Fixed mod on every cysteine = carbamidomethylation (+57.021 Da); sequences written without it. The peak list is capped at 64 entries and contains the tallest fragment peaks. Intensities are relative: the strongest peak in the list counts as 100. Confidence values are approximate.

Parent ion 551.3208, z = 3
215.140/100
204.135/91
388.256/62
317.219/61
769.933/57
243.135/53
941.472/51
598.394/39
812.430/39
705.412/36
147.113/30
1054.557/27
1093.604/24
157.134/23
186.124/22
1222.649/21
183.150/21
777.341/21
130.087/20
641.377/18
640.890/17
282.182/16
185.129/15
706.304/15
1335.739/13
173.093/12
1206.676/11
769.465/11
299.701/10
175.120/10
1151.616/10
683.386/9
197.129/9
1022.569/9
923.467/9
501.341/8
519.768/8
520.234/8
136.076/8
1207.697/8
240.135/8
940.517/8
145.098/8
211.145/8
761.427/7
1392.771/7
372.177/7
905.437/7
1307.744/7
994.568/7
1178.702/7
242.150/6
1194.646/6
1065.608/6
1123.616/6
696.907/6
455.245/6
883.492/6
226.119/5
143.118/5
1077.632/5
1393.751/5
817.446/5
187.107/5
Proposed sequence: IEEIRLEGNPIALGK
Confidence: confident
Lower-ranked matches: none found
Precursor error: +6.1 ppm; Backbone bonds with an ion: 11 of 14; Species: Mus musculus; Measured neutral mass: 1650.941 Da
Explained peaks:
mz,ion
215.140,a2+
204.135,y2+
388.256,y4+
317.219,y3+
769.933,y14++
243.135,b2+
598.394,y6+
705.412,y13++
147.113,y1+
1054.557,b9+
186.124,y2-H2O+
183.150,int PI-CO
130.087,y1-NH3+
640.890,y12++
282.182,int PIA
1335.739,b12+
769.465,y8+
299.701,y6++
1151.616,b10+
501.341,y5+
940.517,b8+
211.145,int PI
761.427,y14-NH3++
372.177,b3+
1307.744,a12+
994.568,y10-NH3+
242.150,int ALG
1123.616,a10+
883.492,b7+
187.107,y2-NH3+
Further peaks fit a co-eluting peptide: LATALQKLEEAEKAADESER [z=4] - y1+ 175.120, b2+ 185.129, y4+ 520.234, y6+ 706.304, y7+ 777.341, y8+ 905.437

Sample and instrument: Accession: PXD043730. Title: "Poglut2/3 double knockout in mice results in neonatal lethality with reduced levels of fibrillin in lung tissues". Taxon: Mus musculus. The protease used was trypsin. Instrument and fragmentation method: Q Exactive, HCD.